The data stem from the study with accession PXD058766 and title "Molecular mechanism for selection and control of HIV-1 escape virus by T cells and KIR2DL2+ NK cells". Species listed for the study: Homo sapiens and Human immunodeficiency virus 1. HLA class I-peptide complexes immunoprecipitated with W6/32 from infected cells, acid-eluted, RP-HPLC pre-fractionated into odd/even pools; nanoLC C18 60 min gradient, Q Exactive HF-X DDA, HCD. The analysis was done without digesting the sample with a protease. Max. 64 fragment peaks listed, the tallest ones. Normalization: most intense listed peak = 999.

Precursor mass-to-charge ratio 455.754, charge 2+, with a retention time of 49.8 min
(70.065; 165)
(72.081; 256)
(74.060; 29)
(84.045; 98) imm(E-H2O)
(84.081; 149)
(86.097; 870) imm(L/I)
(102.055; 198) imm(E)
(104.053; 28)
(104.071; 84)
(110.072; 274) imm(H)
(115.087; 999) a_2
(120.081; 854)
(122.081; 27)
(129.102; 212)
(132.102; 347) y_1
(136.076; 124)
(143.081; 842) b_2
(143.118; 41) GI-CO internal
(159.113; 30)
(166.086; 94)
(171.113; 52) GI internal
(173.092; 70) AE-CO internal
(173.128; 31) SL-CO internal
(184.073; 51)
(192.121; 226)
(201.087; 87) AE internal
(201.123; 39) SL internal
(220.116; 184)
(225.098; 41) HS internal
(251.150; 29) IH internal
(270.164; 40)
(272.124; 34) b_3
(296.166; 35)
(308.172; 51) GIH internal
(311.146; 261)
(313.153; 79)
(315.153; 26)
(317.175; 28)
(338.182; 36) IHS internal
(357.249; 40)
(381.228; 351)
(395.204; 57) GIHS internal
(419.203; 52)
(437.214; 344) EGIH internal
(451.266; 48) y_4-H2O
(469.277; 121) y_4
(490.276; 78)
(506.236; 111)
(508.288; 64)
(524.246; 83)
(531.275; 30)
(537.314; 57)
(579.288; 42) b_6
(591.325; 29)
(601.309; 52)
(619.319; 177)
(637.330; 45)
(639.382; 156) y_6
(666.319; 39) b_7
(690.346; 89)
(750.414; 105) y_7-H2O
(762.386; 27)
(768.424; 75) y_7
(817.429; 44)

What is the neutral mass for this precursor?
A neutral mass of 909.493 Da follows from (m/z − 1.00728) × 2.

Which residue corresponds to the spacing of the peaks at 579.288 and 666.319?
The difference is 87.031, which corresponds to serine (S), residue mass 87.032.

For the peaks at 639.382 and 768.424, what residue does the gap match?
A gap of 129.042 fits glutamate (E), residue mass 129.043.

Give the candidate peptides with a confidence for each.
- AAEGIHSLL	99%

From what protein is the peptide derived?
Protein MROH8 (MROH8, Q9H579, Homo sapiens), residues 273 to 281.